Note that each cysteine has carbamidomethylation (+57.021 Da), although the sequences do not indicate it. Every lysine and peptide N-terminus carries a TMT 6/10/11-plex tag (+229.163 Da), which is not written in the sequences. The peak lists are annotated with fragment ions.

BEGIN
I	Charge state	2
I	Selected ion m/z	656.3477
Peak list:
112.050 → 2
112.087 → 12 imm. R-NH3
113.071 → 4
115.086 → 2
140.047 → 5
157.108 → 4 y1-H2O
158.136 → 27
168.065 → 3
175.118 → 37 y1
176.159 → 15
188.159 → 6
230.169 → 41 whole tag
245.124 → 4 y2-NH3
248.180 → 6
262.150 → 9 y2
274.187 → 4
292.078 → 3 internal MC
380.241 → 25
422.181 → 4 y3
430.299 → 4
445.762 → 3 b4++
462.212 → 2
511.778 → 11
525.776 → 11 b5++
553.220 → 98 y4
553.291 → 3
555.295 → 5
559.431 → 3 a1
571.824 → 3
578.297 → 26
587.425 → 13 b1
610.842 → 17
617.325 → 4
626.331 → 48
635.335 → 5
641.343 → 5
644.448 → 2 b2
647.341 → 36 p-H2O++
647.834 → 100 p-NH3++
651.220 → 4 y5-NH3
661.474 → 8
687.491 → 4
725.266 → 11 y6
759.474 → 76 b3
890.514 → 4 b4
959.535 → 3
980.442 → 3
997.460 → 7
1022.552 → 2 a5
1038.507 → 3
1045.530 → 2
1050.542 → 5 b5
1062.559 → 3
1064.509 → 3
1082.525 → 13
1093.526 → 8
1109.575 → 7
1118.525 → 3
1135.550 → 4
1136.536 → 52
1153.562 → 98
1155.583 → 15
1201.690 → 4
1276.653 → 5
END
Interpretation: KGDMCSR
Certainty: secure
Modifications: only the fixed ones
Molecular formula: C47[13C]8H96N14[15N]2O16S2
Theoretical neutral mass: 1310.6841 Da
Explained intensity: 50%
Bond coverage: 6 of 6
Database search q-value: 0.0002
Protein match: WAP domain-containing protein (NEMVEDRAFT_v1g113727, A7SCV5)
Position in protein: 128-134
Organism: Nematostella vectensis
Observed mass: 1310.681 Da

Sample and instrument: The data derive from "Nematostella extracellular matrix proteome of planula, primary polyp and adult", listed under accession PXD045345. The analysed material came from Nematostella vectensis. Recorded for this sample: material: decellularized mesoglea (extracellular matrix). Cleaved with trypsin. Acquisition was done on Q Exactive.